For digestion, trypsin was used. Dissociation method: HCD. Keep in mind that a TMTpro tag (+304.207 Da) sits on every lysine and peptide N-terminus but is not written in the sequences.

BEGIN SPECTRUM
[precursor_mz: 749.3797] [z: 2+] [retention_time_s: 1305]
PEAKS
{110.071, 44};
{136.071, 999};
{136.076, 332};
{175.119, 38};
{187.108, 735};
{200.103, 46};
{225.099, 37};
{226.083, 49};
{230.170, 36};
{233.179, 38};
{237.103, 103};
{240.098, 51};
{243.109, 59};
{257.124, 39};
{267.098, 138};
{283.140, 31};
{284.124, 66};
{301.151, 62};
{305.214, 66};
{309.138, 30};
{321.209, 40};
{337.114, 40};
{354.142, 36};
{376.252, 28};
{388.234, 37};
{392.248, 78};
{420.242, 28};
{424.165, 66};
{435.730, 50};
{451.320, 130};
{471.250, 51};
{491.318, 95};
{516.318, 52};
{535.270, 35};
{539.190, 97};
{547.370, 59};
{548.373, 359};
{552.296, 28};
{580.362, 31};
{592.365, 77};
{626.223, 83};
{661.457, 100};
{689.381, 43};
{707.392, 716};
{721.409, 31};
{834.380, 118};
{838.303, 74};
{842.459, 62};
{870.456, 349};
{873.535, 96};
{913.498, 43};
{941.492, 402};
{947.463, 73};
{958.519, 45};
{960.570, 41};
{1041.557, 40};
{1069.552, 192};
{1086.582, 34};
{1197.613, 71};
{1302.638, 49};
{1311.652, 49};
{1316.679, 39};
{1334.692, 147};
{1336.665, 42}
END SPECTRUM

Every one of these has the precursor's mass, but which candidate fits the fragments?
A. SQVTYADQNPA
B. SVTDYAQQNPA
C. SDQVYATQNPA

B fits best.

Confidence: 99%
Fragment ions:
y2 187.108
b4 707.392
b6 941.492
b5 870.456
Y immonium 136.076
b7 1069.552
b2 491.318
b1 392.248
b3 592.365
b8 1197.613
cleaved tag 305.214
y3-NH3 284.124
a5 842.459
y3 301.151
int QN 243.109
b9 1311.652
int AQ 200.103
b4-H2O 689.381
a6 913.498
a7 1041.557
int QQ 257.124
y3-H2O 283.140